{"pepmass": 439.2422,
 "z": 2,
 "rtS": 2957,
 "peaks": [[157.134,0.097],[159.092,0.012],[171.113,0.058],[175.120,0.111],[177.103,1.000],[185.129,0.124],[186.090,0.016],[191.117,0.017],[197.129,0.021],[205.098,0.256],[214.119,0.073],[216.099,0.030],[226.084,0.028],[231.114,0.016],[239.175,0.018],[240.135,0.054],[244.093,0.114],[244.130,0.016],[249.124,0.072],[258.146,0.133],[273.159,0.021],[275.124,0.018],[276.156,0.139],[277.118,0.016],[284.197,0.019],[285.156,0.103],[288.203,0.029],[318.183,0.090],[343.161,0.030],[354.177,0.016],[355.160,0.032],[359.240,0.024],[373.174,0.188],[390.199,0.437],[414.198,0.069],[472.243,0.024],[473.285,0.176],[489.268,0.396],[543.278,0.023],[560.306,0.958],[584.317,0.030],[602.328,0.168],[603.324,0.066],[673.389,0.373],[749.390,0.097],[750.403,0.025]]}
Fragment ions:
int. IA-CO: 157.134
int. AV: 171.113
a2: 177.103
int. IA: 185.129
b2: 205.098
int. VN: 214.119
int. NE-CO: 216.099
int. NE-H2O: 226.084
int. NE: 244.093
y2-H2O: 258.146
y2: 276.156
int. IAV: 284.197
int. AVN: 285.156
b3: 318.183
int. VNE: 343.161
y3-NH3: 373.174
y3: 390.199
int. AVNE: 414.198
y4-NH3: 472.243
y4: 489.268
y5-NH3: 543.278
y5: 560.306
b6-H2O: 584.317
b6: 602.328
y6: 673.389
Interpretation: GFIAVNEK (very high, 99%)
Formula: C40H64N10O12
Matched intensity: 85%
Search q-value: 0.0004
Protein match: Dihydrolipoyl dehydrogenase (DLDH2, B8LC90)
Position in protein: 314-321
Residues the ladder does not order: G1-F2, E7-K8

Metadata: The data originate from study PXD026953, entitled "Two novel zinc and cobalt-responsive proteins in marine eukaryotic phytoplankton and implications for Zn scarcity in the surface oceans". Experimental condition: organism: Thalassiosira pseudonana; strain: CCMP1335; material: whole cells; treatment: cobalt added (no zinc); time: log phase; medium: EDTA-buffered trace metal seawater medium. Proteins were subjected to digestion with trypsin. The mass spectrometer was Q Exactive.